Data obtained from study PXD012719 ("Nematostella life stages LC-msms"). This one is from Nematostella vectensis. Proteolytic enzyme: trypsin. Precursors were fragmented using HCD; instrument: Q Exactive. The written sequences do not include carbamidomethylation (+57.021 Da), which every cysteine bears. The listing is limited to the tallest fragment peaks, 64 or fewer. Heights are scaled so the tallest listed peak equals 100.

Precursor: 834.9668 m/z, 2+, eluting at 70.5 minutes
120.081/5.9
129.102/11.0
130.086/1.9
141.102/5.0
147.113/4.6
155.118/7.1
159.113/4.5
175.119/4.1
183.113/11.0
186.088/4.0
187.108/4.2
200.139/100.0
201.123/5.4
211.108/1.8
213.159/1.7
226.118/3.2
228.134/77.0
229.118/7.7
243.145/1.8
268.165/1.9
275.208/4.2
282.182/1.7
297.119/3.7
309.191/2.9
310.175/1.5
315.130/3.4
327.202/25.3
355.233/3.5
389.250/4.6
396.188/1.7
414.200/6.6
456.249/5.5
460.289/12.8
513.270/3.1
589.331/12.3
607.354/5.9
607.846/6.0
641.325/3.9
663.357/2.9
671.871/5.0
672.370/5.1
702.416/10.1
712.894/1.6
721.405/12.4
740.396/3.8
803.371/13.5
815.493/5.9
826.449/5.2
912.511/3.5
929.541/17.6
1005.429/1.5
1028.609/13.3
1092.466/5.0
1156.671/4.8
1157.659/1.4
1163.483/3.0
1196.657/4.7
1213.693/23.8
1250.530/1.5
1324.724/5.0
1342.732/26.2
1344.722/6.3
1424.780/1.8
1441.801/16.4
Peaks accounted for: y1 +K (147.113); y2 +K (275.208); y3 +N (389.250); y4 +A (460.289); y5 +E (589.331); y6 +L (702.416); y7 +L (815.493); y8 +N (929.541); y9 +V (1028.609); y10 +Q (1156.671); y11 +G (1213.693); y11 2+ (607.354); y12 +E (1342.732); y12 2+ (671.871); y13 +V (1441.801); y13 2+ (721.405); b2 +NI (228.134); b3 +V (327.202); b4 +E (456.249); b5 +G (513.270); b6 +Q (641.325); b7 +V (740.396); y1-H2O (129.102); y1-NH3 (130.086); y8-NH3 (912.511); y11-NH3 (1196.657); y12-H2O (1324.724); y12-NH3 2+ (663.357); y13-NH3 (1424.780); y13-NH3 2+ (712.894); b2-NH3 (211.108); b3-H2O (309.191); b3-NH3 (310.175); a2 (200.139); parent-NH3 2+ (826.449); int GQ (186.088); int VE-CO (201.123); int IV (213.159); int VE (229.118); int NK (243.145); int EGQ-H2O (297.119); int EGQ (315.130); int VEGQ (414.200); y12 2+ M+1 (672.370)
ID: NIVEGQVNLLEANKK (near certain, 99%)
Modified residues: none
Elemental formula: C72H125N21O24
Calculated monoisotopic mass: 1667.9206 Da
Precursor mass error: -1.0 ppm
Explained intensity: 84%
Cleavages seen: 13 of 14
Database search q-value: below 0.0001
Residues whose order the peaks leave open: N1-I2